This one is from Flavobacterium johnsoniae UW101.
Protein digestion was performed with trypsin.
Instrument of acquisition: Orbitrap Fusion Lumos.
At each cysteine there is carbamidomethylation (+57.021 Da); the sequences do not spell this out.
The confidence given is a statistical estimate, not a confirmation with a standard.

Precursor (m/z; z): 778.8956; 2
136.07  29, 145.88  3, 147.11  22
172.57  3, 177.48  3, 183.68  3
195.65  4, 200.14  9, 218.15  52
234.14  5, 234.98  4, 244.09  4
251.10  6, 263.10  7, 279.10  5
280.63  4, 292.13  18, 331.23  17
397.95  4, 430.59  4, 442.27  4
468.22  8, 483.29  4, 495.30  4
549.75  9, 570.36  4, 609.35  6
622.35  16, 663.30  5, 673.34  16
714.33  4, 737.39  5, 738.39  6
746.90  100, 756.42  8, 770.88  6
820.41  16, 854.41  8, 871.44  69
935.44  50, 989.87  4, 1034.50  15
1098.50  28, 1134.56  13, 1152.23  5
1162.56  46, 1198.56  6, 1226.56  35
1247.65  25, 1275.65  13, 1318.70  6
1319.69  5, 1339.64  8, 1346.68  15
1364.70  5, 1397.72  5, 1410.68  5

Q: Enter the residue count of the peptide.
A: Residue count: 12.

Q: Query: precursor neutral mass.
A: 1555.777 Da, from (m/z − 1.00728) × 2.

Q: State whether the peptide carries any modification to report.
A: Yep: oxidation on M2.

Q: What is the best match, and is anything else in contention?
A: RM(+15.99)QQLFDYQIAK
Confidence in the match: almost certain, 99%

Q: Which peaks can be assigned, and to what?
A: 136.07 imm(Y) | 147.11 y(1) | 200.14 y(2)-H2O | 218.15 y(2) | 251.10 internal DY-CO | 263.10 internal FD | 279.10 internal DY | 292.13 internal YQ | 331.23 y(3) | 442.27 y(4)-NH3 | 468.22 b(7) 2+ | 549.75 b(8) 2+ | 609.35 b(5)-CH4SO | 622.35 y(5) | 673.34 b(5) | 737.39 y(6) | 746.90 parent-CH4SO 2+ | 820.41 b(6) | 871.44 b(7)-CH4SO | 935.44 b(7) | 1034.50 b(8)-CH4SO | 1098.50 b(8) | 1162.56 b(9)-CH4SO | 1198.56 a(9) | 1226.56 b(9) | 1275.65 b(10)-CH4SO | 1339.64 b(10) | 1346.68 b(11)-CH4SO | 1410.68 b(11)

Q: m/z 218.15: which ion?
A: The peak at m/z 218.15 belongs to y(2), i.e. the last 2 residues (AK), charge 1+.